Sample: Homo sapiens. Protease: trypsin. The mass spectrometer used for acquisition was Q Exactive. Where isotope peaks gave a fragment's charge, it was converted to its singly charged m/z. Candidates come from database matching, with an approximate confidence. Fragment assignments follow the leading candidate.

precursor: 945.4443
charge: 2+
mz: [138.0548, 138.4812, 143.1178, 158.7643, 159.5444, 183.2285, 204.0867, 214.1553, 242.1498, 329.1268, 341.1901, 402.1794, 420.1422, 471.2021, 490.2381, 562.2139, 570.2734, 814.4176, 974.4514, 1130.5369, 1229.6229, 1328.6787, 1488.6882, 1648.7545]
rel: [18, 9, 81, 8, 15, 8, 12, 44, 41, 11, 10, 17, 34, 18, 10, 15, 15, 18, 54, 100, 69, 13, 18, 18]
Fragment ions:
a1: 143.1178
a2: 214.1553
b2: 242.1498
b3: 402.1794
y3: 490.2381
b4: 562.2139
y7: 814.4176
y8: 974.4514
y10: 1130.5369
y11: 1229.6229
y12: 1328.6787
y13: 1488.6882
y14: 1648.7545
Top candidate: [Carbamidomethyl]-LAC[Carbamidomethyl]C[Carbamidomethyl]VVGVC[Carbamidomethyl]GPGLWER
Assignment confidence: fair
Runners-up: none in contention
Neutral mass: 1888.874 Da